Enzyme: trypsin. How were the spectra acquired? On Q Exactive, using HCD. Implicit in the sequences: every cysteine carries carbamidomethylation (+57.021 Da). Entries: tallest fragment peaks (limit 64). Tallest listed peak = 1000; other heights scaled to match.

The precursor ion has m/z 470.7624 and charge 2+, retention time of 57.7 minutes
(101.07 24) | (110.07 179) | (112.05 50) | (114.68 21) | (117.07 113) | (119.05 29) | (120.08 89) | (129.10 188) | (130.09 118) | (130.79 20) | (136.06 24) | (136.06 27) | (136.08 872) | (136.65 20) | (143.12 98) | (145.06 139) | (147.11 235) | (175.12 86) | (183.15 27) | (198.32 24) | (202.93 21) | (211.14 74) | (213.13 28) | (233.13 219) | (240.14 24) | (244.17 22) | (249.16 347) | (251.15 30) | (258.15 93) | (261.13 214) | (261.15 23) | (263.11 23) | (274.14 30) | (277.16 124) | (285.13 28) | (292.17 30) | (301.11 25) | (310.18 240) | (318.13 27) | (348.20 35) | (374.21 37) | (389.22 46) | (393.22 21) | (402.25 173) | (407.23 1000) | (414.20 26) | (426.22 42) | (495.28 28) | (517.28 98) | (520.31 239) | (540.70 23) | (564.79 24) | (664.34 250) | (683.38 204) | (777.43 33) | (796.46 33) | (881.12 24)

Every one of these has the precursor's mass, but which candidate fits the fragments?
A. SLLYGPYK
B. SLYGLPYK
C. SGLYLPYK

Answer: C
b and y ions with a match: 3 for A, 4 for B and 8 for C.

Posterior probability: 0.99
Ion assignments:
mz,ion
147.11,y1
310.18,y2
407.23,y3
520.31,y4
683.38,y5
796.46,y6
145.06,b2
258.15,b3
129.10,y1-H2O
130.09,y1-NH3
292.17,y2-H2O
389.22,y3-H2O
240.14,b3-H2O
117.07,a2
183.15,int(LP-CO)
211.14,int(LP)
233.13,int(PY-CO)
249.16,int(LY-CO)
261.13,int(PY)
277.16,int(LY)
374.21,int(YLP)
136.08,imm Y